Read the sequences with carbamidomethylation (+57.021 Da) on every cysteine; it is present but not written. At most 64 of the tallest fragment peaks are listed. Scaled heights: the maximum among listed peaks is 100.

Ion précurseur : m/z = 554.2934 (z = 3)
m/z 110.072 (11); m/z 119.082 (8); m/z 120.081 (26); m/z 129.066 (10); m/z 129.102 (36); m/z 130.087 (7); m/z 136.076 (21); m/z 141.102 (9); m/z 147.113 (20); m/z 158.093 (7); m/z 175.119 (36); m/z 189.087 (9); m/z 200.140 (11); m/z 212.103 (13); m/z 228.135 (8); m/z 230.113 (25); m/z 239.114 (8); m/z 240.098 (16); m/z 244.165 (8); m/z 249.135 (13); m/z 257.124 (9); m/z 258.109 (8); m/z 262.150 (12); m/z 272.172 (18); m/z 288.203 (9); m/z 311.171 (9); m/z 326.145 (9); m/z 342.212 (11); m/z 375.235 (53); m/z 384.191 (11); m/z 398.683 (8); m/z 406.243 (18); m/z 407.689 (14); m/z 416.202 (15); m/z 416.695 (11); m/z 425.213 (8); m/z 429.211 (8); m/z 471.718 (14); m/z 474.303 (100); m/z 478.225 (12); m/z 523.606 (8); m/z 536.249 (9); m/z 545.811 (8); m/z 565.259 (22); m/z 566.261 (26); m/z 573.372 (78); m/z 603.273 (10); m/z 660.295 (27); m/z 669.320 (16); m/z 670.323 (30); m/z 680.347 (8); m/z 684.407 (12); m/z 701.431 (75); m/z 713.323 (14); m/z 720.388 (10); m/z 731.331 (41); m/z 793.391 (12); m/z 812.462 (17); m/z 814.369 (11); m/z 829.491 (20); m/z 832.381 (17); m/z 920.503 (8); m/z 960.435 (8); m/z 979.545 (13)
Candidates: {"K(gg)GESSGATQQVVSIR": "secure"}
Chemical formula: C67H117N23O26 | Monoisotopic mass: 1659.8540 Da | Mass error: +2.6 ppm | Matched intensity: 61% | Protein match: Histidine biosynthesis trifunctional protein (A0A0F7SME1) | Residues whose order the peaks leave open: K1-E3
Assignments:
m/z 110.072 (11) "?"; m/z 119.082 (8) "?"; m/z 120.081 (26) "?"; m/z 129.066 (10) "internal GA"; m/z 129.102 (36) "?"; m/z 130.087 (7) "?"; m/z 136.076 (21) "?"; m/z 141.102 (9) "?"; m/z 147.113 (20) "?"; m/z 158.093 (7) "y1-NH3"; m/z 175.119 (36) "y1"; m/z 189.087 (9) "?"; m/z 200.140 (11) "internal QV-CO"; m/z 212.103 (13) "internal TQ-H2O"; m/z 228.135 (8) "internal QV"; m/z 230.113 (25) "internal TQ"; m/z 239.114 (8) "?"; m/z 240.098 (16) "?"; m/z 244.165 (8) "?"; m/z 249.135 (13) "?"; m/z 257.124 (9) "internal QQ"; m/z 258.109 (8) "?"; m/z 262.150 (12) "?"; m/z 272.172 (18) "a2"; m/z 288.203 (9) "y2"; m/z 311.171 (9) "?"; m/z 326.145 (9) "?"; m/z 342.212 (11) "y6-H2O++"; m/z 375.235 (53) "y3"; m/z 384.191 (11) "?"; m/z 398.683 (8) "?"; m/z 406.243 (18) "y7-H2O++"; m/z 407.689 (14) "b8-H2O++"; m/z 416.202 (15) "?"; m/z 416.695 (11) "b8++"; m/z 425.213 (8) "?"; m/z 429.211 (8) "b3"; m/z 471.718 (14) "b9-H2O++"; m/z 474.303 (100) "y4"; m/z 478.225 (12) "?"; m/z 523.606 (8) "?"; m/z 536.249 (9) "?"; m/z 545.811 (8) "?"; m/z 565.259 (22) "?"; m/z 566.261 (26) "?"; m/z 573.372 (78) "y5"; m/z 603.273 (10) "b5"; m/z 660.295 (27) "b6"; m/z 669.320 (16) "?"; m/z 670.323 (30) "?"; m/z 680.347 (8) "?"; m/z 684.407 (12) "y6-NH3"; m/z 701.431 (75) "y6"; m/z 713.323 (14) "b7-H2O"; m/z 720.388 (10) "?"; m/z 731.331 (41) "b7"; m/z 793.391 (12) "?"; m/z 812.462 (17) "y7-NH3"; m/z 814.369 (11) "b8-H2O"; m/z 829.491 (20) "y7"; m/z 832.381 (17) "b8"; m/z 920.503 (8) "?"; m/z 960.435 (8) "b9"; m/z 979.545 (13) "?"

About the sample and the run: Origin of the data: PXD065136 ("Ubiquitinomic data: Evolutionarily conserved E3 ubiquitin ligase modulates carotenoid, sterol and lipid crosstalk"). Sample origin: Phaffia rhodozyma. Recorded for this sample: strain: CBS 6938; genotype: wild type; material: cells; time: 12 h culture; extract: K-ε-GG ubiquitin remnant peptide enrichment. Enzyme used for proteolysis: trypsin. Instrument: Q Exactive HF-X; fragmentation: HCD.